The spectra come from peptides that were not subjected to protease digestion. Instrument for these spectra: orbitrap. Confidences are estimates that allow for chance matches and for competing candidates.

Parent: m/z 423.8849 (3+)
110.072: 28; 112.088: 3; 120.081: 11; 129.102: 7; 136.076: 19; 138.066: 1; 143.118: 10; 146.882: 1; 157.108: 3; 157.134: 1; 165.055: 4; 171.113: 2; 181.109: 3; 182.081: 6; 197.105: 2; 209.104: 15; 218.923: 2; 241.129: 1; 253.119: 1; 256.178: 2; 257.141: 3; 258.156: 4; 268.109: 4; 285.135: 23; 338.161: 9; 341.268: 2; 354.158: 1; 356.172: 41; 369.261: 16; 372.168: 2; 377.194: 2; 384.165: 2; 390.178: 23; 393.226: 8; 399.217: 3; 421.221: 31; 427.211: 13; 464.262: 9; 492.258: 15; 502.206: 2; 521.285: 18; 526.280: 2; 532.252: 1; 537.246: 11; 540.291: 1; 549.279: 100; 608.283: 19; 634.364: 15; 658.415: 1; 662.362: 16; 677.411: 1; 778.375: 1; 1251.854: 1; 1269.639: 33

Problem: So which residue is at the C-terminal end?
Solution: Residue: tyrosine (Y).

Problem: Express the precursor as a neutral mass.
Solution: It is 1268.633 Da, since (m/z − 1.00728) × 3 gives that value.

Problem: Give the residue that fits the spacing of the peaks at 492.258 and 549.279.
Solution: Taking the difference yields 57.021, in agreement with glycine (G), residue mass 57.021.

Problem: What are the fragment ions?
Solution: 182.081 is y1 +Y | 253.119 is y2 +A | 390.178 is y3 +H | 537.246 is y4 +F | 608.283 is y5 +A | 258.156 is b2 +RT | 421.221 is b3 +Y | 492.258 is b4 +A | 549.279 is b5 +G | 662.362 is b6 +L | 372.168 is y3-H2O | 241.129 is b2-NH3 | 532.252 is b5-NH3 | 393.226 is a3 | 464.262 is a4 | 521.285 is a5 | 634.364 is a6 | 1269.639 is precursor | 143.118 is int. GL-CO | 171.113 is int. GL | 181.109 is int. HA-CO | 209.104 is int. HA | 257.141 is int. FH-CO | 285.135 is int. FH | 356.172 is int. AFH | 427.211 is int. AFHA | 110.072 is imm. H | 112.088 is imm. R-NH3 | 120.081 is imm. F | 136.076 is imm. Y

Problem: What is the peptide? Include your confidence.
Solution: RTYAGLAFHAY - 0.99

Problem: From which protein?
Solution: Solute carrier family 38 member 10 (SLC38A10, Q9HBR0), residues 67 to 77.

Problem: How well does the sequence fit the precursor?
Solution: Calculated m/z 423.8840 implies an error of +2.1 ppm.